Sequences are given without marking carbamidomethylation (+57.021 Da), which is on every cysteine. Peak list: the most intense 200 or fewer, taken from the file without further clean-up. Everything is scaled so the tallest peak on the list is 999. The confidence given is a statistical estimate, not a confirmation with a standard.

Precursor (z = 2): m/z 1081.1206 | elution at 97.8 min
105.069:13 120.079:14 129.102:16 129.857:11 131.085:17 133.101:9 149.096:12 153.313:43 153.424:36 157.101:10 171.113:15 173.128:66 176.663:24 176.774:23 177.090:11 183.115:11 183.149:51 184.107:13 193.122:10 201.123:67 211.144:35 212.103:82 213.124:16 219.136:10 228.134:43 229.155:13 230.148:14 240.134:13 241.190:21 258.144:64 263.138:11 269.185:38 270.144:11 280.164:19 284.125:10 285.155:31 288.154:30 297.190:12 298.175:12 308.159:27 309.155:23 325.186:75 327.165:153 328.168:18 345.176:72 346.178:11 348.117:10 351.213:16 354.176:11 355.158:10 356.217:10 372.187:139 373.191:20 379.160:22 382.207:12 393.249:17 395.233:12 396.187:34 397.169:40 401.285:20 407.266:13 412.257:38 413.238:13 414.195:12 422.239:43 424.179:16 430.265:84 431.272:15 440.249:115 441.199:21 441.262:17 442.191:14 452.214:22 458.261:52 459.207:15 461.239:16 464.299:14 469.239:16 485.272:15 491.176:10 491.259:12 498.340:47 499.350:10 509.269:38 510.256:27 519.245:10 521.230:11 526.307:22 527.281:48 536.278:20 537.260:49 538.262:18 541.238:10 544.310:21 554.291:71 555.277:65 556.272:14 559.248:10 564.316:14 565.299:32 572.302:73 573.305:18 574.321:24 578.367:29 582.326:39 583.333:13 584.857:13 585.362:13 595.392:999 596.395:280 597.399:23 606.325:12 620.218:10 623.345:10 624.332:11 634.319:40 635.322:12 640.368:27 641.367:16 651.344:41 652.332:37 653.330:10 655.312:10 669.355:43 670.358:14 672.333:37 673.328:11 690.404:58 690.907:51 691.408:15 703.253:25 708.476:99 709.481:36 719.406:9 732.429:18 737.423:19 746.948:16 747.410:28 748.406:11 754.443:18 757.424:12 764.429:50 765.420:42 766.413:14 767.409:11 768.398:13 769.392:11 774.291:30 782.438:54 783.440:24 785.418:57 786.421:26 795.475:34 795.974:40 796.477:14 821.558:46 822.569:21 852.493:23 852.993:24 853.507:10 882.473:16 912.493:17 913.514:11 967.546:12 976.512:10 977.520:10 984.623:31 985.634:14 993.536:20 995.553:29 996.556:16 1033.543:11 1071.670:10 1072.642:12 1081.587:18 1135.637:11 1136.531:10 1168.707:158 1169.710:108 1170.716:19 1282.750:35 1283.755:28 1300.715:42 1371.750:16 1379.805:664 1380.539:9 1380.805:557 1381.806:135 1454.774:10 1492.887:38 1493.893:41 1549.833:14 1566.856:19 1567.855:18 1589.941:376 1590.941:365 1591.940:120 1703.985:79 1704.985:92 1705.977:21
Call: SISGLNPLPNPSYLLPPRIL
Assignment confidence: 99%
Lower-ranked matches: none close
PTMs: none; Theoretical neutral mass: 2160.2307 Da; Mass error: -1.9 ppm; Bonds covered: 15 of 19; Protein match: Alpha-internexin (INA, Q16352); Protein positions: 413-432; Measured neutral mass: 2160.227 Da; Residues whose order the peaks leave open: S1-I2, P11-S12, R18-L20
Assignments: y3 at 401.285 | y4 at 498.340 | y5 at 595.392 | y6 at 708.476 | y7 at 821.558 | y8 at 984.623 | y10 at 1168.707 | y10 2+ at 584.857 | y11 at 1282.750 | y12 at 1379.805 | y12 2+ at 690.404 | y13 at 1492.887 | y13 2+ at 746.948 | y14 at 1589.941 | y14 2+ at 795.475 | y15 at 1703.985 | y15 2+ at 852.493 | b2 at 201.123 | b3 at 288.154 | b4 at 345.176 | b5 at 458.261 | b6 at 572.302 | b7 at 669.355 | b8 at 782.438 | b10 at 993.536 | b15 at 1566.856 | y5-NH3 at 578.367 | b2-H2O at 183.115 | b3-H2O at 270.144 | b4-H2O at 327.165 | b5-H2O at 440.249 | b6-H2O at 554.291 | b6-NH3 at 555.277 | b7-H2O at 651.344 | b7-NH3 at 652.332 | b8-H2O at 764.429 | b8-NH3 at 765.420 | b10-NH3 at 976.512 | b15-NH3 at 1549.833 | a2 at 173.128 | a5 at 430.265 | a6 at 544.310 | a8 at 754.443 | internal GL at 171.113 | internal PL-CO at 183.149 | internal NP-CO at 184.107 | internal PL at 211.144 | internal NP at 212.103 | internal LN at 228.134 | internal ISG-H2O at 240.134 | internal ISG at 258.144 | internal GLN at 285.155 | internal PNP at 309.155 | internal LNP at 325.186 | internal PPR at 351.213 | internal SGLN at 372.187 | internal GLNP at 382.207 | internal PNPS at 396.187 | internal NPLP at 422.239 | internal PSYL at 461.239 | internal LPPR at 464.299 | internal PNPSY at 559.248 | internal PSYLL at 574.321 | internal PLPNPS at 606.325 | internal PNPSYL at 672.333 | b4-H2O iso1 at 328.168 | b4 iso1 at 346.178 | internal SGLN iso1 at 373.191 | a5 iso1 at 431.272 | b6 iso1 at 573.305 | y10 2+ iso1 at 585.362 | y5 iso1 at 596.395 | y5 iso2 at 597.399 | b7-NH3 iso1 at 653.330 | b7 iso1 at 670.358 | y12 2+ iso1 at 690.907 | y12 2+ iso2 at 691.408 | y6 iso1 at 709.481 | b8 iso1 at 783.440 | y14 2+ iso1 at 795.974 | y14 2+ iso2 at 796.477 | y7 iso1 at 822.569 | y15 2+ iso1 at 852.993 | b10-NH3 iso1 at 977.520 | y8 iso1 at 985.634 | y10 iso1 at 1169.710 | y10 iso2 at 1170.716 | y11 iso1 at 1283.755 | y12 iso1 at 1380.805 | y12 iso2 at 1381.806 | y13 iso1 at 1493.893 | b15 iso1 at 1567.855 | y14 iso1 at 1590.941 | y14 iso2 at 1591.940 | y15 iso1 at 1704.985 | y15 iso2 at 1705.977

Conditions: The sample material stems from Homo sapiens. Sample details: material: prefrontal cortex, sarkosyl-insoluble filament extract; clinical group: FTLD-TDP type C; extract: sarkosyl-insoluble, chymotrypsin digest; fraction: 4. Protein cleavage by chymotrypsin. Which instrument and fragmentation? Q Exactive Plus and HCD.